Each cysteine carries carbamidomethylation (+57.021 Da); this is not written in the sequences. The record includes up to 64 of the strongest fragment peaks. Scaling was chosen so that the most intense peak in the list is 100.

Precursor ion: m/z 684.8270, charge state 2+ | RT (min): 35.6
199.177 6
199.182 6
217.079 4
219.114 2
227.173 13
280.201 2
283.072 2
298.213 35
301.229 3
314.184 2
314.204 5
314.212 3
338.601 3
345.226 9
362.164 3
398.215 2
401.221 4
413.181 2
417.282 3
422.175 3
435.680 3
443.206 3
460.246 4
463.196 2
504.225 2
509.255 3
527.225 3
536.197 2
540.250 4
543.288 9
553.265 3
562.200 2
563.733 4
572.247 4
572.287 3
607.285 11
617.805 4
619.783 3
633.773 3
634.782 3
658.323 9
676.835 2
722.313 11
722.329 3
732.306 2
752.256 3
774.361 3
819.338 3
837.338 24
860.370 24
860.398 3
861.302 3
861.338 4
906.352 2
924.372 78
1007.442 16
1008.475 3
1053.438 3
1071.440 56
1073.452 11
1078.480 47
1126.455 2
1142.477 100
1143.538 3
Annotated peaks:
a2 199.182
AF internal 219.114
b2 227.173
b3-H2O 280.201
b3 298.213
y3 345.226
y4 460.246
y9-H2O++ 527.225
y5-CH4SO 543.288
y5 607.285
y6 722.313
y7-H2O 819.338
y7 837.338
y8-CH4SO 860.370
y8-H2O 906.352
y8 924.372
y9-CH4SO 1007.442
y9-H2O 1053.438
y9 1071.440
y10-CH4SO 1078.480
y10 1142.477
First choice: LIAFSDDM(+15.99)DGLR
Estimated confidence: secure
Elemental formula: C58H93N15O21S
Monoisotopic mass: 1367.6391 Da
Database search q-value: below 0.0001
Organism: Caulobacter vibrioides
Measured neutral mass: 1367.639 Da

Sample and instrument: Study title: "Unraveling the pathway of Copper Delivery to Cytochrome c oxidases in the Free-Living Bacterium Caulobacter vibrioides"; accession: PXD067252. The sample under study is from Caulobacter vibrioides NA1000. Sample conditions: strain: NA1000; material: whole cells. Digested with trypsin. Data were collected on timsTOF Pro.